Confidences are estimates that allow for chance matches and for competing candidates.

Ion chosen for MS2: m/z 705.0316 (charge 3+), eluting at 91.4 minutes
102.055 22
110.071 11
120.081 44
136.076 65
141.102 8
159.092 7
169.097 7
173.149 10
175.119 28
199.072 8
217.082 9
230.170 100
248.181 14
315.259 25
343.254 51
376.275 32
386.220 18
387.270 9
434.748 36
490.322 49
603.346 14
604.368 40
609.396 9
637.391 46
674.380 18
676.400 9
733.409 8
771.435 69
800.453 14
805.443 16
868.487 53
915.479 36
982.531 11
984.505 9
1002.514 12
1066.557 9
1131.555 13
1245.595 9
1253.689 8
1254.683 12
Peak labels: y1 at 175.12, y3 at 387.27, y5 at 603.35, y6 at 674.38, y7 at 771.44, y7^2 at 386.22, y8 at 868.49, y8^2 at 434.75, y9 at 982.53, b1 at 343.25, b2 at 490.32, b3 at 637.39, b4 at 800.45, b5 at 915.48, b6 at 1002.51, b7 at 1131.56, b8 at 1245.60, b6-H2O at 984.51, a1 at 315.26, a3 at 609.40, internal PA-CO at 141.10, internal PA at 169.10, internal SE-H2O at 199.07, internal SE at 217.08, imm E at 102.06, imm F at 120.08, imm Y at 136.08, intact tag at 230.17
Best candidate: [TMT6plex]-IFFYDSENPPASEVIR
Reliability: 0.99
Modified residues: a TMT 6/10/11-plex tag on the N-terminus
Molecular formula: C95[13C]4H146N21[15N]O29
Theoretical neutral mass: 2112.0731 Da
Intensity explained: 82%
Backbone bonds with an ion: 13 of 15
Source protein: Paraoxonase (PON1, A0A8C0NUH5)
Residues: 291-306
Organism: Canis lupus
Observed mass: 2112.073 Da
Probable second peptide in the scan: [TMT6plex]-LFWEPMK[TMT6plex] (2+, m/z 704.91): y1 at 376.28, y3 at 604.37, b3 at 676.40, y4 at 733.41, b4 at 805.44, y6 at 1066.56

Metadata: Sample: Canis lupus familiaris. Sample conditions: material: cerebrospinal fluid; multiplexed groups: intervertebral disc herniation and healthy control, with pooled internal standard. Enzyme used for proteolysis: trypsin. Instrument used: Q Exactive Plus.